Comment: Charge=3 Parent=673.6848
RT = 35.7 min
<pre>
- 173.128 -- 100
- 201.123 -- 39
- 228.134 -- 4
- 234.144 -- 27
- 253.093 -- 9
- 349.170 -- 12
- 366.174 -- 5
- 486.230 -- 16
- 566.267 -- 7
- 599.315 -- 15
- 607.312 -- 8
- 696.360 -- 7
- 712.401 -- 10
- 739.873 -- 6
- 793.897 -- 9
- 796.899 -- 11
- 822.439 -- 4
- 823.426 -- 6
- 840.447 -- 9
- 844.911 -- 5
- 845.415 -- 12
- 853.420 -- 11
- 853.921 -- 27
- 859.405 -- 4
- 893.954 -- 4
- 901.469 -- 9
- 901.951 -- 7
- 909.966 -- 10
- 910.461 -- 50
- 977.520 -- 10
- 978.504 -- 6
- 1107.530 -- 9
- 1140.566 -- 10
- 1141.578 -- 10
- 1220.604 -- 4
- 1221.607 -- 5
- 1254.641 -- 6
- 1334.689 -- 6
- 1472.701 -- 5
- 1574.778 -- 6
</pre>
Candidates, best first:
1) SLLNNSHLYHQILHDSK | 0.99
PTMs: none
Error: -0.4 ppm
Bonds covered: 10 of 16
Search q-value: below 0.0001
From protein: Dihydrolipoyl dehydrogenase (SMACR_08297, A0A8S8ZJB7)
Protein positions: 88-104
Organism: Sordaria macrospora
Measured neutral mass: 2018.033 Da
Residues whose order the peaks leave open: S1-L2, N4-L8, S16-K17
Peak labels: [(173.128, "a2"), (201.123, "b2"), (234.144, "y2"), (486.230, "y4"), (599.315, "y5"), (349.170, "y3"), (853.420, "y14^2+"), (909.966, "y15^2+"), (712.401, "y6"), (977.520, "y8"), (1141.578, "y9 13C"), (1140.566, "y9"), (253.093, "HD internal"), (840.447, "y7"), (1574.778, "y13-NH3"), (823.426, "y7-NH3"), (366.174, "LHD internal"), (844.911, "y14-NH3^2+"), (228.134, "LN internal"), (822.439, "y7-H2O")]

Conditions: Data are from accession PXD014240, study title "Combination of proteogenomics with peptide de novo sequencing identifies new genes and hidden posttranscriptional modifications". The sample originates from Sordaria macrospora. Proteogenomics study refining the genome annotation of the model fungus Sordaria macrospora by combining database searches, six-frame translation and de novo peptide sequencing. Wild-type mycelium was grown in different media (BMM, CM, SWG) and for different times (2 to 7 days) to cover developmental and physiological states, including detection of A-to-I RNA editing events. Recorded for this sample: strain: R19027 (wild type); genotype: wild type; genome: PRJNA391581; material: mycelium; time: 7 days; medium: BMM liquid medium; method: trypsin digestion, pH 8. Digestion was done with trypsin.